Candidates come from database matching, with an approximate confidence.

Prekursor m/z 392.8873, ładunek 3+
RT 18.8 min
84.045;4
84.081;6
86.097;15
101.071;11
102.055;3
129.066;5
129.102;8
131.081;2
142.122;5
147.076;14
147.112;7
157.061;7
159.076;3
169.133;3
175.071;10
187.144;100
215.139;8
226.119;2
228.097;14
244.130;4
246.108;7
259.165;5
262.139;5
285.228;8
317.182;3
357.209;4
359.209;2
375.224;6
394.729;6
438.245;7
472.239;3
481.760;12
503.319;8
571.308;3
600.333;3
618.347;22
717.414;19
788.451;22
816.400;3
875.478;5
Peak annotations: y1 147.112 | y2 262.139 | y3 375.224 | y4 503.319 | y5 618.347 | y6 717.414 | y6(2+) 359.209 | y7 788.451 | y7(2+) 394.729 | y8 875.478 | y8(2+) 438.245 | y9(2+) 481.760 | b2 215.139 | y1-18 129.102 | y2-18 244.130 | y3-18 357.209 | y5-18 600.333 | a2 187.144 | int SA-28 131.081 | int SS-28 147.076 | int SS-18 157.061 | int SA 159.076 | int SS 175.071 | int SSA-18 228.097 | int SSA 246.108 | int DKLD 472.239 | imm. K-17 84.081 | imm. L/I 86.097
Ranking:
  TISSAVDKLDK (confident)
Calculated mass: 1175.6398 Da
Mass error: +0.3 ppm
Backbone bonds with an ion: 9 of 10
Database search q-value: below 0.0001
Source protein: Histidine--tRNA ligase, mitochondrial (SMACR_05873, A0A8S8ZJA7)
Location: 255-265
Species: Sordaria macrospora
Measured neutral mass: 1175.640 Da

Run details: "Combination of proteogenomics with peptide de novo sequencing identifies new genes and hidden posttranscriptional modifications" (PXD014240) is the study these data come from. Sample: Sordaria macrospora. Experimental condition: strain: R19027 (wild type); genotype: wild type; genome: PRJNA391581; material: mycelium; time: 7 days; medium: BMM liquid medium; method: trypsin digestion, pH 8. Digestion enzyme: trypsin.